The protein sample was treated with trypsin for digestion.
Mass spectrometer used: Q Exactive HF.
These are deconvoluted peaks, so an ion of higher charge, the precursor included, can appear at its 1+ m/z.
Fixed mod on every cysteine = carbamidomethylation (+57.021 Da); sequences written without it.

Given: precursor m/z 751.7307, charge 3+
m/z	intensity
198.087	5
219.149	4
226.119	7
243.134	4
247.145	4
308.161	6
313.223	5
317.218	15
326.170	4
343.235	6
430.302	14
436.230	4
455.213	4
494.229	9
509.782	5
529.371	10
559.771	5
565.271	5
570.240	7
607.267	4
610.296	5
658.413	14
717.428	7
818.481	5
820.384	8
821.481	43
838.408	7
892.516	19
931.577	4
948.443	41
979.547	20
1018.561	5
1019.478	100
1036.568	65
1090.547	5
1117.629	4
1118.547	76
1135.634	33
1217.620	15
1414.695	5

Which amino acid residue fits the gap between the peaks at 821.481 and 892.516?
The spacing of 71.035 matches alanine (A), whose residue mass is 71.037.

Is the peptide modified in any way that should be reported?
Reportable modification: yes; cyclisation to pyroglutamate on the N-terminus.

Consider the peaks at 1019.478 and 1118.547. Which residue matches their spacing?
gap=99.069; residue=valine (V); residue mass=99.068

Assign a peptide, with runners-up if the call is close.
(-17.03)-QTLEDIHQAVVGSAYEVIGLK
Confidence: almost certain
Also possible: nothing close

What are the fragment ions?
1019.48: b9, 1118.55: b10, 1036.57: y10, 821.48: y7, 948.44: b8, 1135.63: y11, 979.55: y9, 892.52: y8, 317.22: y3, 1217.62: b11, 430.30: y4, 658.41: y6, 529.37: y5, 820.38: b7, 570.24: b5, 308.16: b3-H2O, 1090.55: a10, 1018.56: y10-H2O, 1414.70: b14-H2O, 509.78: y10-H2O++, 1117.63: y11-H2O, 243.13: int. LE, 436.23: int. HQAV, 455.21: b4, 326.17: b3

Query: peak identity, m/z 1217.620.
At m/z 1217.620: b11, corresponding to the first 11 residues (QTLEDIHQAVV), charge 1+.

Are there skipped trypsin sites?
Missed sites: 0.

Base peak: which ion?
m/z 1019.478 is identified as b9, representing the first 9 residues (QTLEDIHQA), charge 1+.

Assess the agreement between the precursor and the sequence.
From the calculated m/z, 751.7302, an error of +0.6 ppm follows.